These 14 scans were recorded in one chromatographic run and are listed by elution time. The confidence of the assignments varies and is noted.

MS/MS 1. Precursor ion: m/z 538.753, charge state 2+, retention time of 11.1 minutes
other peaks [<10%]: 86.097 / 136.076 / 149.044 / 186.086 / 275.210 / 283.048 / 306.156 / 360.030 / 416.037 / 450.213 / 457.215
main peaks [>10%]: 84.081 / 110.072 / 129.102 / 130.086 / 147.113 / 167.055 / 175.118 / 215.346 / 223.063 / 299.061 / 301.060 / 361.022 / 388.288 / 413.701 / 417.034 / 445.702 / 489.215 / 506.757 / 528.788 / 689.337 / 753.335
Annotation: none made
Ranking: no peptide assigned

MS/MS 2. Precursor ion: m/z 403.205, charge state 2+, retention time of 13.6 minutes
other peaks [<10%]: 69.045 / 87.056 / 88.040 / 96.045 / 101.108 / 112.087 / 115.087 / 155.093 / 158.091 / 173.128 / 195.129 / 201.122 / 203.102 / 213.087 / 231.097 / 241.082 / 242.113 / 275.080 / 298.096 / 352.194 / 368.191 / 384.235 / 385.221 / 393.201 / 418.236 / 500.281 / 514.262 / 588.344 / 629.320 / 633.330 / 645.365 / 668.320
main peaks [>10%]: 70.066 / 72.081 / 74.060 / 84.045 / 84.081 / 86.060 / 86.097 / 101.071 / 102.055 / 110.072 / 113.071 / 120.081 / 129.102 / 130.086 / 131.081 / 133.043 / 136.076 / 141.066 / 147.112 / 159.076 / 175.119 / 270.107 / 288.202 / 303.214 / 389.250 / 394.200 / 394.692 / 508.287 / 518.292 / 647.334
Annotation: 175.119 = y1 +R, 288.202 = y2 +L, 389.250 = y3 +T, 518.292 = y4 +E, 647.334 = y5 +E, 159.076 = b2 +GT, 158.091 = y1-NH3, 500.281 = y4-H2O, 629.320 = y5-H2O, 141.066 = b2-H2O, 270.107 = b3-H2O, 131.081 = a2, 394.200 = precursor-H2O^2, 394.692 = precursor-NH3^2, 203.102 = int(TE-CO), 213.087 = int(TE-H2O), 231.097 = int(TE), 74.060 = imm. T, 84.045 = imm. E-H2O, 86.097 = imm. L/I, 102.055 = imm. E, 112.087 = imm. R-NH3
Ranking:
1) GTEETLR | 90%

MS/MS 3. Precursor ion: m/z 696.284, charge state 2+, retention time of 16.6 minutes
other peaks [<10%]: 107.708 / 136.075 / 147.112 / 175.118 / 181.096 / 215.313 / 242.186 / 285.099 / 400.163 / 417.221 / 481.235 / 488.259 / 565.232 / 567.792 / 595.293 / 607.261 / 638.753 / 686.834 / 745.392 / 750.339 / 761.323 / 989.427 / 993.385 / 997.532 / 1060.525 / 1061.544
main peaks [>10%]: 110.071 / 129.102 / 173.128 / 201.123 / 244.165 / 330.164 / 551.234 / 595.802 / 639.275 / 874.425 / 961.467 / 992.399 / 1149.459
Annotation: none made
Ranking: not identified
Seems to contain ions of: SLEVSEEKANQR/2 at m/z 695.35, with 175.118 = y1, 201.123 = b2, 330.164 = b3, 417.221 = y3, 488.259 = y4, 745.392 = y6, 961.467 = y8

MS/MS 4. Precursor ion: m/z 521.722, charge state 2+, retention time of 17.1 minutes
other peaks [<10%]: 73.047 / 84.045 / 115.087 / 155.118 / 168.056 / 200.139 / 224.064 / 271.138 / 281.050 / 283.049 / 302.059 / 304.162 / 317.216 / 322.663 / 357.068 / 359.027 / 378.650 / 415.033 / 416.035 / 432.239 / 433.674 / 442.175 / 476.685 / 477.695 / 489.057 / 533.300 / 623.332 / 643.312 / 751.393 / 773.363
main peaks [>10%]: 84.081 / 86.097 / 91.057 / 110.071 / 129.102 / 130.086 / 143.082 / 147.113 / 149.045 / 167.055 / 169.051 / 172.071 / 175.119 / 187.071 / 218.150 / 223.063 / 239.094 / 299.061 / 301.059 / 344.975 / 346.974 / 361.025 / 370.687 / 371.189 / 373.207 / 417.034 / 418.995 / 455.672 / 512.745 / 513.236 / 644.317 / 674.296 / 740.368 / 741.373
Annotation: none made
Ranking: no confident match

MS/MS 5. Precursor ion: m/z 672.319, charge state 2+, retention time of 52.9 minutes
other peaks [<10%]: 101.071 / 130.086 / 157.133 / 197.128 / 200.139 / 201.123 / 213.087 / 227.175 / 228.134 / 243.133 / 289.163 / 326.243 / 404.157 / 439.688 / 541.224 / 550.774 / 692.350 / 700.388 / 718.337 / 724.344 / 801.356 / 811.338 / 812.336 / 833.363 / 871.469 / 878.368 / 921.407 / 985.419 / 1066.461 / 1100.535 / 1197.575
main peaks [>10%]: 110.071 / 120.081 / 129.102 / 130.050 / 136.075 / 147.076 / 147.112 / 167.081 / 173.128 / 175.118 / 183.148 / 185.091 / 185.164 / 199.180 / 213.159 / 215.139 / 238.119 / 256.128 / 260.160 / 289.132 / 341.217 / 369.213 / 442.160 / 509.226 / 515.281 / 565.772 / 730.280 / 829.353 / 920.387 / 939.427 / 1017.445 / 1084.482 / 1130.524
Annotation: none made
Ranking: unassigned

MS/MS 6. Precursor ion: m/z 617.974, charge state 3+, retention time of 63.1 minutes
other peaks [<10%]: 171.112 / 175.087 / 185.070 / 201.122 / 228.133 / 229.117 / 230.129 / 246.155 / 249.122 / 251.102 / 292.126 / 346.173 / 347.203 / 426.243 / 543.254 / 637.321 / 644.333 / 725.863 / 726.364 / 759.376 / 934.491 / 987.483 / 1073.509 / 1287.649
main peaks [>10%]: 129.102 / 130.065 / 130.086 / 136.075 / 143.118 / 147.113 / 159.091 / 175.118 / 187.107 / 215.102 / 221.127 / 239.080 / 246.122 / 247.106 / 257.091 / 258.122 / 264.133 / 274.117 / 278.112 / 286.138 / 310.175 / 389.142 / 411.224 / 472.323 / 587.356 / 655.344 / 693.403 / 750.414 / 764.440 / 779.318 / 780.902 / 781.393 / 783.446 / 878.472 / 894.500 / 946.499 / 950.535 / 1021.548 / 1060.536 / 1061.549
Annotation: none made
Ranking: none found

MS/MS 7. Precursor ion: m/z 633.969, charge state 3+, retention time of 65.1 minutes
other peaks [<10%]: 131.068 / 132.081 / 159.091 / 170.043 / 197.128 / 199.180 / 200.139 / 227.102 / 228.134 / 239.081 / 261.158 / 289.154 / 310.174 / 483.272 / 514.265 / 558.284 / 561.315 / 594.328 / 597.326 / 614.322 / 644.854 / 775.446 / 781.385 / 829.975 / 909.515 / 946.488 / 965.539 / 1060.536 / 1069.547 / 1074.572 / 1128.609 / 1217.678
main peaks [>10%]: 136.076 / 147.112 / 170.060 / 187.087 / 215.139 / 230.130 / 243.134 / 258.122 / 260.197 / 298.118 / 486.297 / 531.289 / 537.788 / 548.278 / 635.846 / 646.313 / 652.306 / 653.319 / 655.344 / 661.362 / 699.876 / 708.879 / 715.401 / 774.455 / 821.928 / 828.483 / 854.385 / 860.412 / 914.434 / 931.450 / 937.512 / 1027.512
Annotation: none made
Ranking: unassigned
Seems to contain ions of: RVYEILYHLTQPEIK/3 at m/z 634.69, with 147.112 = y1, 260.197 = y2, 661.362 = b5, 715.401 = y6, 774.455 = b6, 828.483 = y7, 937.512 = b7, 965.539 = y8, 1074.572 = b8, 1128.609 = y9

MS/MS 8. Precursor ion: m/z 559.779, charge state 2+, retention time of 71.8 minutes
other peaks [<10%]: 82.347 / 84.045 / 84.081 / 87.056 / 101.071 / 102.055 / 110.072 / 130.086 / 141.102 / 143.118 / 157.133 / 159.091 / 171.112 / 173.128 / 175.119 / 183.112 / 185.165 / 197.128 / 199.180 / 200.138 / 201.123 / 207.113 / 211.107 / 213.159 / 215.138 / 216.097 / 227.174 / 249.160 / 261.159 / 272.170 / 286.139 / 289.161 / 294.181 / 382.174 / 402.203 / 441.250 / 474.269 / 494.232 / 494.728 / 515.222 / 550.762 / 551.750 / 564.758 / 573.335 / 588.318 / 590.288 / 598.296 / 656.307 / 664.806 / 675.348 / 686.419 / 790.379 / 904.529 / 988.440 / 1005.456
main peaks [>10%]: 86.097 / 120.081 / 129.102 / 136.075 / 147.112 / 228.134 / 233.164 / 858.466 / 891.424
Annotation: none made
Ranking: none found

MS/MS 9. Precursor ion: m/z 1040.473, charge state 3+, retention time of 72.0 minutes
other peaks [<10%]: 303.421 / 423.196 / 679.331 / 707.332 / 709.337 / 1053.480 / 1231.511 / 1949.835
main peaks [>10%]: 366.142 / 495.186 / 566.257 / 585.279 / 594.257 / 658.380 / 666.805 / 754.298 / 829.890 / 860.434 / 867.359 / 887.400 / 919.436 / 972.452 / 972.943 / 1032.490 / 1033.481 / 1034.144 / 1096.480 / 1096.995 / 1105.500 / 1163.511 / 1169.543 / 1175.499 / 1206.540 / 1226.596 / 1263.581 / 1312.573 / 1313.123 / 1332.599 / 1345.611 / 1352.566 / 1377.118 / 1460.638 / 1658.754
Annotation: none made
Ranking: unknown

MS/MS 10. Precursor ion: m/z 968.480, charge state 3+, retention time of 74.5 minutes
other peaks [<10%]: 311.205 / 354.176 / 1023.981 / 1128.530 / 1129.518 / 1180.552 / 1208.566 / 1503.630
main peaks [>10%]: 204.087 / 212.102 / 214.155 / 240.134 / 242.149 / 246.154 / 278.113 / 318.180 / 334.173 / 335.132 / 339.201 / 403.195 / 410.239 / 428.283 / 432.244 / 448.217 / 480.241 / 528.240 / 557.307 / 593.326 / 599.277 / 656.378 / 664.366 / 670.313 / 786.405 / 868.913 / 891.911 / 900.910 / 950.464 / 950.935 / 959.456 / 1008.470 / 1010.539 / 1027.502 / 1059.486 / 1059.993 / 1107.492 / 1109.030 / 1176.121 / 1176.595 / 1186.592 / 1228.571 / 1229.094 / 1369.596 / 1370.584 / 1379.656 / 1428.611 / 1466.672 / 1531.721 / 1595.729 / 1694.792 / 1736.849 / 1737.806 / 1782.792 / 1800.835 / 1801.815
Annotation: none made
Ranking: no peptide assigned

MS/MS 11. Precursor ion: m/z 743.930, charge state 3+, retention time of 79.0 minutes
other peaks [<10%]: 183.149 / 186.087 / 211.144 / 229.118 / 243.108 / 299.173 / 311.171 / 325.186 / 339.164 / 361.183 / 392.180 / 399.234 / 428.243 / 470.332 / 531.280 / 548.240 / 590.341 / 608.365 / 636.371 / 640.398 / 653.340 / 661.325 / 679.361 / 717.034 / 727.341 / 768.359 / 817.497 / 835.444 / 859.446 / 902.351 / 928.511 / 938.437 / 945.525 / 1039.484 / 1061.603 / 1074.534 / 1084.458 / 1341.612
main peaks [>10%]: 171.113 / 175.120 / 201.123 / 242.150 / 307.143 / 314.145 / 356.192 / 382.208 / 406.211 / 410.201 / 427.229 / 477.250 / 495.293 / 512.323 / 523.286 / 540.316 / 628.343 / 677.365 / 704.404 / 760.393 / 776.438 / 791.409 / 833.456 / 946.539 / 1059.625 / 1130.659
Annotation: none made
Ranking: none found
Seems to contain ions of: LGANAILGVSLAVC[+57.0215]K/2 at m/z 743.43, with 171.113 = b2, 242.150 = b3, 307.143 = y2, 356.192 = b4, 406.211 = y3, 427.229 = b5, 477.250 = y4, 540.316 = b6, 677.365 = y6, 776.438 = y7, 833.456 = y8, 946.539 = y9, 1059.625 = y10, 1130.659 = y11

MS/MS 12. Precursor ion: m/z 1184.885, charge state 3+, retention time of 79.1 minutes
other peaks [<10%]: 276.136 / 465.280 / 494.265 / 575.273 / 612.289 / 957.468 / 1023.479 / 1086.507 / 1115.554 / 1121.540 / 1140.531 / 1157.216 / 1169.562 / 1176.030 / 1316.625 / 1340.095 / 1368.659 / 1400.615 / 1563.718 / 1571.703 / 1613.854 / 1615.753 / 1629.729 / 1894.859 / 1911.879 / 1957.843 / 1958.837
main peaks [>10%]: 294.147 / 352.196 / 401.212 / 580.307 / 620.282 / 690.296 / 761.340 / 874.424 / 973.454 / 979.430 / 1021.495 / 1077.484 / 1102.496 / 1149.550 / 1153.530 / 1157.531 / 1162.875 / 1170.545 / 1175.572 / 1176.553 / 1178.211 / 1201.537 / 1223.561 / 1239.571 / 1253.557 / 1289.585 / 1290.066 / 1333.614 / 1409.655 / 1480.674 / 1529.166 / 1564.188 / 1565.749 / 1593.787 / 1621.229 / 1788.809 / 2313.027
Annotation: none made
Ranking: none found

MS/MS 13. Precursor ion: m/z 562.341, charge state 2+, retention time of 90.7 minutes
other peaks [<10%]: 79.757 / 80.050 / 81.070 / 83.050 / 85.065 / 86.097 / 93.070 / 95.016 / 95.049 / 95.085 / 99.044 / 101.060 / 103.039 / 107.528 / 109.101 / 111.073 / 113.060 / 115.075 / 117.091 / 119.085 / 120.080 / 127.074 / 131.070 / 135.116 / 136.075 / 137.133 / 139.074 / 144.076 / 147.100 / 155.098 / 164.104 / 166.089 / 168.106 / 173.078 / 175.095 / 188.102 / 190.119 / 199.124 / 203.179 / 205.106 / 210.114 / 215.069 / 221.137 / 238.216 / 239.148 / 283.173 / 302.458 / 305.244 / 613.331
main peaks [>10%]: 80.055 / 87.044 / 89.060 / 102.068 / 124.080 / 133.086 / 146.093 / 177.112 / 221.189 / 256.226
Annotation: none made
Ranking: unassigned

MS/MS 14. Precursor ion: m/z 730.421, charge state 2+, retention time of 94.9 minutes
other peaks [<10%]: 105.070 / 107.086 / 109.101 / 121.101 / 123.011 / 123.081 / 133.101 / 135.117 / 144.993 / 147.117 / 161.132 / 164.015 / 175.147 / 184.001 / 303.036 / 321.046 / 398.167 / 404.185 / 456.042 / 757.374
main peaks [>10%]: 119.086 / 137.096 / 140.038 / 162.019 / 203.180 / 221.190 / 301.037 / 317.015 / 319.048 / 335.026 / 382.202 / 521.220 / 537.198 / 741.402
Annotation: 741.402 = b6
Ranking:
1) MFIVHLTITEKK | 30%

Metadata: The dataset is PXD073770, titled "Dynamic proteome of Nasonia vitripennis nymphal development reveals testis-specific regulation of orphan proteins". The specimen is from Nasonia vitripennis. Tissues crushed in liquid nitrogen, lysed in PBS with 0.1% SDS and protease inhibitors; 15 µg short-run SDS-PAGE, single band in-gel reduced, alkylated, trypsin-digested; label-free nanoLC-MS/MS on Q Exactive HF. The digest was prepared with trypsin. Mass spectrometer: Q Exactive HF.